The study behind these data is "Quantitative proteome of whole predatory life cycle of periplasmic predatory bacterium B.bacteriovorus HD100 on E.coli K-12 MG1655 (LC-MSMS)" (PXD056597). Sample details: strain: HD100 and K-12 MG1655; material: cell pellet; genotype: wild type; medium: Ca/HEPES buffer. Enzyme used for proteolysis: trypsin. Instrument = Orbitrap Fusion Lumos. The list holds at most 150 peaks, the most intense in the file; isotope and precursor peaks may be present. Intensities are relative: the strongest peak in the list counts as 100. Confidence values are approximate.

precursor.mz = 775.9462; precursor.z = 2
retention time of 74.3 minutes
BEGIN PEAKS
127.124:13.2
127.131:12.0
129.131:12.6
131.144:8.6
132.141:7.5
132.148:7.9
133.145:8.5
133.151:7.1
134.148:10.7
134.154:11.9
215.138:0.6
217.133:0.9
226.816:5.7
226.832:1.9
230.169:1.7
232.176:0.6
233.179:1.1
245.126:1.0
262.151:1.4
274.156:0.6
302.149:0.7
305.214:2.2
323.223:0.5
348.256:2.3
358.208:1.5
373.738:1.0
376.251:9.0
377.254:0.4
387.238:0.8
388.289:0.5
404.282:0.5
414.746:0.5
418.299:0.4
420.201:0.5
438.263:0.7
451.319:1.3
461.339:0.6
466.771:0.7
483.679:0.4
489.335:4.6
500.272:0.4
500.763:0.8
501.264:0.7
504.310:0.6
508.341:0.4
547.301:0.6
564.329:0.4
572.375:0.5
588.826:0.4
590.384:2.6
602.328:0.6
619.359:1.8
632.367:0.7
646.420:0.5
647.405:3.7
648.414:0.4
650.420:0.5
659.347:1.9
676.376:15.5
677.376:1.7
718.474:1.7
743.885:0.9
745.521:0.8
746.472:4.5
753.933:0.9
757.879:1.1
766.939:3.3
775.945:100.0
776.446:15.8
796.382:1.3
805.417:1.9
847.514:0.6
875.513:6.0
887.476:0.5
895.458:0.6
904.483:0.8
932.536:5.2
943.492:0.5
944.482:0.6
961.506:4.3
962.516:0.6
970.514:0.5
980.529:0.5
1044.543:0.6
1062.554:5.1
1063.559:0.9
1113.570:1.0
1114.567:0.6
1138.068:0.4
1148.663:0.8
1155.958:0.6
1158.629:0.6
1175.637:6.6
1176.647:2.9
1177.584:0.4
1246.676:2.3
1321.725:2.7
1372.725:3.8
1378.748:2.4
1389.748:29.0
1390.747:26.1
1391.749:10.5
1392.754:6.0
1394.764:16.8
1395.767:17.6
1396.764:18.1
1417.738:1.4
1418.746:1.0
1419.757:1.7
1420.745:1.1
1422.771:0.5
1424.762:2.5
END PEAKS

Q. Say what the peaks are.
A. 127.12 -> reporter ion, 127.13 -> reporter ion, 129.13 -> reporter ion, 131.14 -> reporter ion, 132.14 -> reporter ion, 132.15 -> reporter ion, 133.15 -> reporter ion, 133.15 -> reporter ion, 134.15 -> reporter ion, 134.15 -> reporter ion, 245.13 -> y2-NH3, 262.15 -> y2, 302.15 -> int(GPF), 305.21 -> intact tag, 348.26 -> a1, 358.21 -> y3-NH3, 376.25 -> b1, 377.25 -> b1 isotope, 461.34 -> a2, 489.34 -> b2, 572.38 -> b3-H2O, 590.38 -> b3, 602.33 -> y5-NH3, 619.36 -> y5, 647.41 -> b4, 648.41 -> b4 isotope, 659.35 -> y6-NH3, 676.38 -> y6, 677.38 -> y6 isotope, 718.47 -> a5, 746.47 -> b5, 766.94 -> precursor-H2O++, 775.95 -> precursor++, 776.45 -> precursor++ isotope, 805.42 -> y7, 847.51 -> a6, 875.51 -> b6, 904.48 -> y8, 932.54 -> b7, 943.49 -> y9-H2O, 944.48 -> y9-NH3, 961.51 -> y9, 962.52 -> y9 isotope, 1044.54 -> y10-H2O, 1062.55 -> y10, 1063.56 -> y10 isotope, 1175.64 -> y11, 1176.65 -> y11 isotope

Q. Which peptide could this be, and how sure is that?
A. [+304.2071]-ALTGVEGPFLSR 99%